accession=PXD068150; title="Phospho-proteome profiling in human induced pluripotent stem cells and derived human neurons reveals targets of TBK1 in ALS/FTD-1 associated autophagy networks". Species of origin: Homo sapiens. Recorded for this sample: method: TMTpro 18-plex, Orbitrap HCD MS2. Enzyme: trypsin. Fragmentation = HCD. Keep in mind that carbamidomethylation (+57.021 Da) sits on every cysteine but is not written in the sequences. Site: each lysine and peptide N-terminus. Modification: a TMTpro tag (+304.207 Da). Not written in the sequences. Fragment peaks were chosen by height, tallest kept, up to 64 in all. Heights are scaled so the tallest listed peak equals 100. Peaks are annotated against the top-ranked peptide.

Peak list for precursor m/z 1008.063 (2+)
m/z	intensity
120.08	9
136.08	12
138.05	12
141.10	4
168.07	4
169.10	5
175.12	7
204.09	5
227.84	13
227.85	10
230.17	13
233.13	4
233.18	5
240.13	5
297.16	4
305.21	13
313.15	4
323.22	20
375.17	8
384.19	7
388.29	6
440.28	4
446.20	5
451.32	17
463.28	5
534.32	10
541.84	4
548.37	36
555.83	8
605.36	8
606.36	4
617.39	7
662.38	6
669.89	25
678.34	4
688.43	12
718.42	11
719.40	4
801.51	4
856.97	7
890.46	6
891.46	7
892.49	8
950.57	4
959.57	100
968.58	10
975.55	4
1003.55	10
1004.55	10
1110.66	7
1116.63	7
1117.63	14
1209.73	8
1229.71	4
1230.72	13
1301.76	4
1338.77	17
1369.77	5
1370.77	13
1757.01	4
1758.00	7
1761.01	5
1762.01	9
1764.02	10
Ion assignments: y1 (451.32) | y2 (548.37) | b2 (463.28) | b3 (534.32) | b5 (662.38) | b6 (719.40) | b9 (890.46) | b10 (1003.55) | b11 (1116.63) | b12 (1229.71) | y3-H3PO4 (617.39) | y4-H3PO4 (688.43) | y5-H3PO4 (801.51) | b14-H3PO4 (1369.77) | a10 (975.55) | intact tag (305.21) | b10 13C (1004.55)
Top hit: GTAAGGGGGLILAS[+79.9663]PK
P(correct): 0.99
Chemical formula: C73[13C]14H150N19[15N]4O28P
Share of listed intensity explained: 25%
Cleavages seen: 10 of 15
Species: Homo sapiens
Measured neutral mass: 2014.111 Da
Order not fixed by the main ion series: G1-T2, A4-G5, A13-S14